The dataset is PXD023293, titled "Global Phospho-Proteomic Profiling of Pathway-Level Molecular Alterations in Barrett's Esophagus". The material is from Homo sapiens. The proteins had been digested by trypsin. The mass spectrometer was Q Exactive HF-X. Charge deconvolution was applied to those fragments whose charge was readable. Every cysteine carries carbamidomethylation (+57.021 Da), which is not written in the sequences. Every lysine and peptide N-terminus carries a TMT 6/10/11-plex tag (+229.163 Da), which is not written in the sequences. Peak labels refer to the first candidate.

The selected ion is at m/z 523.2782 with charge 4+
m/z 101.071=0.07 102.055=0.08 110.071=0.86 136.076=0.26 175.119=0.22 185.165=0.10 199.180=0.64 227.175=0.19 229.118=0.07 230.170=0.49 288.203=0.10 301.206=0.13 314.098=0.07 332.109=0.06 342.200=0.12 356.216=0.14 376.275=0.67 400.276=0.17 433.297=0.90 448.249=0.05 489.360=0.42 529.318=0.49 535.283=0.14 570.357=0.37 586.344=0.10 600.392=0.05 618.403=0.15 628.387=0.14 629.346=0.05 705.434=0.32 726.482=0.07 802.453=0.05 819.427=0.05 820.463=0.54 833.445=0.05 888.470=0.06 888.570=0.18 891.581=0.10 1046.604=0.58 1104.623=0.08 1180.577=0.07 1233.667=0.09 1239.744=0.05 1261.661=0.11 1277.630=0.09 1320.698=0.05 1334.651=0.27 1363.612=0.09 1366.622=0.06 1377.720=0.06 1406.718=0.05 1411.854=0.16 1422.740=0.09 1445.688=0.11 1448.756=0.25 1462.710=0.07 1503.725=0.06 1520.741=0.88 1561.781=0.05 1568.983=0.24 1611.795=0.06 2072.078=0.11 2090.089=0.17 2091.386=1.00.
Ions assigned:
376.275,y1
433.297,y2
570.357,y3
1180.577,y9
1277.630,y10
1334.651,y11
1462.710,y12
1561.781,y13
301.206,b1
400.276,b2
529.318,b3
628.387,b4
1261.661,b10
1520.741,b13
1445.688,y12-17
1503.725,b13-17
600.392,a4
1233.667,a10
2090.089,precursor
229.118,internal-VE
101.071,immonium Q
102.055,immonium E
110.071,immonium H
230.170,whole tag
Top hit: AVEVQGPSLESGDHGK with a sodium ion in place of a proton (+21.982 Da); the site is not settled, probability 0.90
From protein: Neuroblast differentiation-associated protein AHNAK (AHNAK, Q09666)
Residues: 288-303
Species: Homo sapiens
Precursor neutral mass: 2089.084 Da